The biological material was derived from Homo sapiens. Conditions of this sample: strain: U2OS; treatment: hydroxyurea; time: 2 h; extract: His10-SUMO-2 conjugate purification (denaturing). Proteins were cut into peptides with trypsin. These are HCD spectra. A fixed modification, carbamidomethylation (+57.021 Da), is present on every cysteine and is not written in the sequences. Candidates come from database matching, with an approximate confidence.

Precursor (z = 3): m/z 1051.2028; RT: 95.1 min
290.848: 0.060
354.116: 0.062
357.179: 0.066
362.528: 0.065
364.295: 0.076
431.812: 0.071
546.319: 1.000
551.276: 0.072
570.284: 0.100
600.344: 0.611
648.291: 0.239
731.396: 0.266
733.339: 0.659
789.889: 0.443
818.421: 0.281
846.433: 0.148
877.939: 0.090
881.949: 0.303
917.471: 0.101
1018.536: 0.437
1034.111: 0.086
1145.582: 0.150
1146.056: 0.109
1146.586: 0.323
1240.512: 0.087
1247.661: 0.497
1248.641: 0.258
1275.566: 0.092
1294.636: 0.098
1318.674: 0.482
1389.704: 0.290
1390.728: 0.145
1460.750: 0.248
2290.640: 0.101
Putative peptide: (+43.01)-DSQGHGRDLSAAGIGLLAAATQSLSMPASLGR, high
Mods: carbamylation on the N-terminus
Molecular formula: C130H219N43O46S
Matched intensity: 66%
Cleavages seen: 12 of 31
Protein: Matrin-3 (MATR3, P43243)
Position in protein: 13-44
Protein's organism: Homo sapiens
Observed mass: 3150.587 Da
Order not fixed by the main ion series: D1-G13, I14-G15, S23-L24, P27-R32
Peak annotations: 600.344 y6; 648.291 b13²⁺; 731.396 y7; 733.339 b15²⁺; 789.889 b16²⁺; 818.421 y8; 846.433 b17²⁺; 881.949 b18²⁺; 917.471 b19²⁺; 1018.536 y10; 1146.586 y11; 1247.661 y12; 1318.674 y13; 1389.704 y14; 1460.750 y15